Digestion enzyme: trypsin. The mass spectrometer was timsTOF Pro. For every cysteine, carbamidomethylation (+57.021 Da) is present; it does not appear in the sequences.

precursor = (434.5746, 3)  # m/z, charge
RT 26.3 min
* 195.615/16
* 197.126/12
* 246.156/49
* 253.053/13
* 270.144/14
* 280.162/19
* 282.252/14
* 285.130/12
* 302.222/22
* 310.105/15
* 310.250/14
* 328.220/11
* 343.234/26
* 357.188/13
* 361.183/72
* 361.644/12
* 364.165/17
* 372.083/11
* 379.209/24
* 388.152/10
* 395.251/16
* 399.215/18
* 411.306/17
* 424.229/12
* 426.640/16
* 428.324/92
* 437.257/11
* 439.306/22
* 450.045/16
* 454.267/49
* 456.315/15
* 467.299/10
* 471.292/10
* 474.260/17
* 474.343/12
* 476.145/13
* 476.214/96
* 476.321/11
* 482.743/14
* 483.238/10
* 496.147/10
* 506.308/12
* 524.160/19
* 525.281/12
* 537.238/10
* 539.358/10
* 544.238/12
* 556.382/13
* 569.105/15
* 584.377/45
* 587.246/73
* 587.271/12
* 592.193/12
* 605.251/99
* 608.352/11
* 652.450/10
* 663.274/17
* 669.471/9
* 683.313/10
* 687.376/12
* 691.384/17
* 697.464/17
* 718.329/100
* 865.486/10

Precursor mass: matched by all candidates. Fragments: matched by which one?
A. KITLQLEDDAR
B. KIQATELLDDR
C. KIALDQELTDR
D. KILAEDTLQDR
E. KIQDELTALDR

A fits best. Matched fragment ions of the b and y series: 9 for A, 0 for B, 0 for C, 0 for D and 1 for E.

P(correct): 99%
What each peak is: 246.156 = y2; 361.183 = y3; 476.214 = y4; 605.251 = y5; 718.329 = y6; 343.234 = b3; 456.315 = b4; 584.377 = b5; 697.464 = b6; 587.246 = y5-H2O; 428.324 = a4; 556.382 = a5